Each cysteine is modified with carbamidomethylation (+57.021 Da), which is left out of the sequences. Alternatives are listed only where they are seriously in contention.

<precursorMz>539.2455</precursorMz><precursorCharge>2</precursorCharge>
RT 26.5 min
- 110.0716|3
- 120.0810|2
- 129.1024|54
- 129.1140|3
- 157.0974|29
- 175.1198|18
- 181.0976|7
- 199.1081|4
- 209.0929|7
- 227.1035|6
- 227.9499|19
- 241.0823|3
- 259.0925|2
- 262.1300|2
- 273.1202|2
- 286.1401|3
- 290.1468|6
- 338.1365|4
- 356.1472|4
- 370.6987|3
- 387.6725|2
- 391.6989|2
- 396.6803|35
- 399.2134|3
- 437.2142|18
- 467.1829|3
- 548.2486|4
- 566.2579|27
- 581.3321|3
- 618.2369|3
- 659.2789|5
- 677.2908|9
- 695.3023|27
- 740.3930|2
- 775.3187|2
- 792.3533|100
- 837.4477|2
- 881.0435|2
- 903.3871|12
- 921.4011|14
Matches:
- GVEPEEFDR | 99%
Mods: none
Formula: C46H68N12O18
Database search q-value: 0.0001
Precursor neutral mass: 1076.476 Da
Order not shown by the fragments: G1-V2
Interpreted peaks:
120.0810 → imm(F)
129.1024 → a2
129.1140 → imm(R)
157.0974 → b2
175.1198 → y1
199.1081 → int(EP-CO)
209.0929 → int(EP-H2O)
227.1035 → int(EP)
241.0823 → int(EE-H2O)
259.0925 → int(EE)
273.1202 → y2-NH3
286.1401 → b3
290.1468 → y2
338.1365 → int(EPE-H2O)
356.1472 → int(EPE)
387.6725 → y6-H2O++
396.6803 → y6++
437.2142 → y3
548.2486 → y4-H2O
566.2579 → y4
677.2908 → y5-H2O
695.3023 → y5
792.3533 → y6
921.4011 → y7

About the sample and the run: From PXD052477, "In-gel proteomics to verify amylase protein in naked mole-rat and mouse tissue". Species listed for the study: Mus musculus and Heterocephalus glaber. Digested with trypsin. Measured on Orbitrap Exploris 480 (HCD).